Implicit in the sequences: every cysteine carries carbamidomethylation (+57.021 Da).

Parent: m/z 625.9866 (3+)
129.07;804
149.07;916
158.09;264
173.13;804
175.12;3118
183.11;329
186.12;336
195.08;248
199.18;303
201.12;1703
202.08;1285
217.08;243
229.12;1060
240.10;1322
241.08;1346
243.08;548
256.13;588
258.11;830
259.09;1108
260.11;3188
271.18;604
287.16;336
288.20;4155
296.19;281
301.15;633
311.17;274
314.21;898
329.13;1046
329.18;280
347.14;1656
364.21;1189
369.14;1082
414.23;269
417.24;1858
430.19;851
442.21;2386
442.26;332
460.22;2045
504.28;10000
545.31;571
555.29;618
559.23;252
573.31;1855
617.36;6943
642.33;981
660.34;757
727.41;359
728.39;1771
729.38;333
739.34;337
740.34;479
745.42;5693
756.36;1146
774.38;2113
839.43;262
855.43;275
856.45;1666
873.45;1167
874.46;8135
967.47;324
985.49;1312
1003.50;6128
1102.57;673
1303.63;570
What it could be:
1. MQSLISNVEEQLSEIR (0.99)
PTMs: none
Monoisotopic mass: 1874.9408 Da
Mass error: -1.5 ppm
Backbone bonds with an ion: 14 of 15
Source protein: Keratin, type I cuticular Ha8 (KRT38, O76015)
Residues: 362-377
Protein's organism: Homo sapiens
Residues whose order the peaks leave open: M1-Q2
Ion assignments: 158.09 is y1-NH3+, 173.13 is SL-CO internal, 175.12 is y1+, 183.11 is SL-H2O internal, 201.12 is SL internal, 202.08 is SN internal, 217.08 is SE internal, 229.12 is VE internal, 240.10 is EQ-H2O internal, 241.08 is EE-H2O internal, 243.08 is b2-NH3+, 258.11 is EQ internal, 259.09 is EE internal, 260.11 is b2+, 271.18 is y2-NH3+, 288.20 is y2+, 296.19 is SLI-H2O internal, 301.15 is SNV internal, 311.17 is QSL-H2O internal, 314.21 is SLI internal, 329.13 is b3-H2O+, 329.18 is QSL internal, 347.14 is b3+, 364.21 is y6-H2O++, 417.24 is y3+, 430.19 is SNVE internal, 442.21 is b4-H2O+, 442.26 is QSLI internal, 460.22 is b4+, 504.28 is y4+, 545.31 is a5+, 555.29 is b5-H2O+, 573.31 is b5+, 617.36 is y5+, 642.33 is b6-H2O+, 660.34 is b6+, 727.41 is y6-H2O+, 728.39 is y6-NH3+, 745.42 is y6+, 756.36 is b7-H2O+, 774.38 is b7+, 855.43 is b8-H2O+, 856.45 is y7-H2O+, 873.45 is b8+, 874.46 is y7+, 985.49 is y8-H2O+, 1003.50 is y8+, 1102.57 is y9+

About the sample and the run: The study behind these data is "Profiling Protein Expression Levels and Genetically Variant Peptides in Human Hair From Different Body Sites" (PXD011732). The biological material was derived from Homo sapiens. Digest: trypsin. Fragment spectra were generated by HCD and measured on Q Exactive.